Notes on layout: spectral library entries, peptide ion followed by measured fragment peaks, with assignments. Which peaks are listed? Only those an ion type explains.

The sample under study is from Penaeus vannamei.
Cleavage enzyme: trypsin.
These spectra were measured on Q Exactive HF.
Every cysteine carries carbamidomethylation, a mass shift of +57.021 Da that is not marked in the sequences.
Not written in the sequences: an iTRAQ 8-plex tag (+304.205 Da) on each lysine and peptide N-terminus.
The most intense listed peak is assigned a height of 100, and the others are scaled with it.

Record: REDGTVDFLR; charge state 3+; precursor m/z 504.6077
102.055 8 imm. E
112.087 7 imm. R-NH3
158.094 13 y1-NH3
175.119 65 y1
231.159 10 b1(2+)
271.175 7 y2-NH3
353.193 62 b3(2+)
435.270 50 y3
481.761 8 b6(2+)
498.602 10 prec-H2O(3+)
539.276 100 b7(2+)
550.299 23 y4
612.808 12 b8(2+)
649.366 15 y5
807.434 26 y7
1077.551 11 b7
Confidence in the match: 0.99

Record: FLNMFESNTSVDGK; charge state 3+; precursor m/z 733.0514
102.055 12 imm. E
104.053 24 imm. M
159.113 10 internal SV-CO
187.107 7 internal SV
202.083 12 internal SN
216.098 17 internal NT
228.134 6 internal LN
277.117 13 internal FE
285.120 11 internal SNT-H2O
303.130 7 internal SNT
305.209 24 cleaved tag
424.285 7 a1
451.316 55 y1
508.337 88 y2
565.363 28 b2
605.348 6 y3-H2O
623.365 100 y3
679.406 90 b3
685.840 6 y10-NH3(2+)
722.432 38 y4
782.453 15 a4
809.464 37 y5
810.449 88 b4
910.508 11 y6
929.522 9 a5
957.513 29 b5
1086.553 36 b6
1155.574 8 b7-H2O
1173.589 13 b7
1287.623 9 b8
Confidence in the match: 0.99